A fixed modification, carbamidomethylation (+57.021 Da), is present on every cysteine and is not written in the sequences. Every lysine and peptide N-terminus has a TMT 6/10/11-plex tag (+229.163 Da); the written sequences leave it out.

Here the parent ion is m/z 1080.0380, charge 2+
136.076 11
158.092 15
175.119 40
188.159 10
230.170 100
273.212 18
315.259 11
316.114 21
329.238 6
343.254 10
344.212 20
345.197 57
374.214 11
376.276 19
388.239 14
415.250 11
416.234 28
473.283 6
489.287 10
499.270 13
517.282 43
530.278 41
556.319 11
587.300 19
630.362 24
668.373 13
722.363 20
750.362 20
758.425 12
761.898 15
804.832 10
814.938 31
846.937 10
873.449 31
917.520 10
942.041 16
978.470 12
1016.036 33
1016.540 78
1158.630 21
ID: DATLQDM(ox)GTYVVM(ox)VGAAR (confidence 99%)
PTMs: oxidation on M7 and oxidation on M13 | Formula: C88[13C]4H152N23[15N]O31S2 | Calculated monoisotopic mass: 2158.0601 Da | Cleavages seen: 9 of 17 | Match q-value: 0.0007 | Order not fixed by the main ion series: M7-M13, G15-A17
Fragment ions:
| m/z | ion |
|---|---|
| 136.076 | imm. Y |
| 158.092 | y1-NH3 |
| 175.119 | y1 |
| 230.170 | intact tag |
| 345.197 | b1 |
| 374.214 | y4 |
| 388.239 | a2 |
| 416.234 | b2 |
| 473.283 | y5 |
| 489.287 | a3 |
| 499.270 | b3-H2O |
| 517.282 | b3 |
| 556.319 | y6-CH4SO |
| 630.362 | b4 |
| 758.425 | b5 |
| 873.449 | b6 |
| 917.520 | y9-CH4SO |

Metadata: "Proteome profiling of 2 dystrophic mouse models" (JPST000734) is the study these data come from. The sample was sourced from Mus musculus. Sample conditions: strain: C57BL/6 background; material: tibialis anterior muscle; health: mixed: healthy and Duchenne muscular dystrophy models; time: 16 weeks of age; multiplexed genotypes: wild type, mdx, mdx52 (3 mice each); fraction: IEF fraction 16. For digestion, trypsin was used. These are HCD spectra acquired on Q Exactive.